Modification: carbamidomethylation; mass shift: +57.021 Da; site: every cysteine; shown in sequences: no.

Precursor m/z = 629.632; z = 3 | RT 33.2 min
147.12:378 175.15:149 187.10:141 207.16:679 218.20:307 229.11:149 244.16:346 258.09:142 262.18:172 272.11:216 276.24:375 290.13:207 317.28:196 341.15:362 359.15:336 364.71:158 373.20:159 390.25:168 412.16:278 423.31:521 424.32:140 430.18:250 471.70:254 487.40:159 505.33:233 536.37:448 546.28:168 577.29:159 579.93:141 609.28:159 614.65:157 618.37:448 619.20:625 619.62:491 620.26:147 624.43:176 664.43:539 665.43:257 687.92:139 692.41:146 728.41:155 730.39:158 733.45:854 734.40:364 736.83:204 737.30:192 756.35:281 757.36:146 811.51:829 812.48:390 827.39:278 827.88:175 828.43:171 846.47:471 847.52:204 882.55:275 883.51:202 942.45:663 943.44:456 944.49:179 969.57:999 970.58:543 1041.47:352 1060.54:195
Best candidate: VEHENFADVLDLDQDK, 0.99
Modified residues: none
Theoretical neutral mass: 1885.8694 Da
Bond coverage: 12 of 15
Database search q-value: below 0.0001
Source protein: Uncharacterized protein (Nmar_0373, A9A570)
Location: 84-99
Organism: Nitrosopumilus maritimus
Neutral mass: 1885.874 Da
Residues the ladder does not order: V1-E2, H3-N5
Fragment matches:
* 147.12 = y1
* 229.11 = b2
* 262.18 = y2
* 373.20 = y3-NH3
* 390.25 = y3
* 471.70 = b8(2+)
* 505.33 = y4
* 609.28 = b5
* 618.37 = y5
* 687.92 = y12-H2O(2+)
* 728.41 = a6
* 733.45 = y6
* 734.40 = y6+i
* 756.35 = b6
* 757.36 = b6+i
* 827.39 = b7
* 846.47 = y7
* 847.52 = y7+i
* 942.45 = b8
* 943.44 = b8+i
* 1041.47 = b9
* 1060.54 = y9

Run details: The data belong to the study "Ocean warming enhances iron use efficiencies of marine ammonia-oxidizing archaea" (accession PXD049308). The biological source of the sample is Nitrosopumilus maritimus SCM1. Sample details: strain: SCM1; material: whole cells; medium: trace metal clean medium with 1 mM ammonia. The proteins underwent trypsin digestion. The mass spectrometer used for acquisition was Orbitrap Fusion. Fragment m/z values are accurate only to about 0.5.